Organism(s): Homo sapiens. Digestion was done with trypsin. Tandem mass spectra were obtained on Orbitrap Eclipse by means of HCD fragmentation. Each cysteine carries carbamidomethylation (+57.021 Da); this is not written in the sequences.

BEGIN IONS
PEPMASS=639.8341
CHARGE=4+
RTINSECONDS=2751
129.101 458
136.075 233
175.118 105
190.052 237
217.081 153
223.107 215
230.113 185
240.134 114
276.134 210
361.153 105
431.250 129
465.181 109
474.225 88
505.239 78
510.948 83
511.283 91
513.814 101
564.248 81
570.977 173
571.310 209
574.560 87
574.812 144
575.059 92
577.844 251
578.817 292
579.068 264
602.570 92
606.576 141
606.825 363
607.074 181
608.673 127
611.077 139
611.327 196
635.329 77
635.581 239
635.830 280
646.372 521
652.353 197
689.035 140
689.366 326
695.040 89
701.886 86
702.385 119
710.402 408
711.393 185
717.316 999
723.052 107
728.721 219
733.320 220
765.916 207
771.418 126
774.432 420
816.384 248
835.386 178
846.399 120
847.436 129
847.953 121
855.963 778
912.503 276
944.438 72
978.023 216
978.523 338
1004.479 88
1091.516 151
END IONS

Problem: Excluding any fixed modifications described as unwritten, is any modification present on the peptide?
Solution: None.

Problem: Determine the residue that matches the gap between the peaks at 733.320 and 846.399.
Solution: With a residue mass of 113.084, leucine or isoleucine (L/I) matches the gap of 113.079.

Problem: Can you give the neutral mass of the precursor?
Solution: That works out to 2555.307 Da: (m/z − 1.00728) × 4.

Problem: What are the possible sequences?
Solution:
1. DEKTQMIYQQHQSWLRPVLR [secure]

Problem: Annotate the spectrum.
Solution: immonium Y 136.075; y1 175.118; a2 217.081; internal TQ 230.113; internal TQM 361.153; y10+++ 431.250; b4 474.225; b8++ 505.239; y8++ 513.814; y13+++ 570.977; y13+++ 13C 571.310; y9++ 577.844; y18++++ 578.817; y18++++ 13C 579.068; y14+++ 608.673; y19++++ 611.077; y19++++ 13C 611.327; precursor-H2O++++ 635.329; precursor-NH3++++ 635.581; precursor-NH3++++ 13C 635.830; y10++ 646.372; y15+++ 652.353; y16+++ 695.040; y11-NH3++ 701.886; y11-NH3++ 13C 702.385; y11++ 710.402; y17+++ 728.721; b6 733.320; y12-NH3++ 765.916; y18+++ 771.418; y12++ 774.432; b7 846.399; y13++ 855.963; y14++ 912.503; y15++ 978.023; y15++ 13C 978.523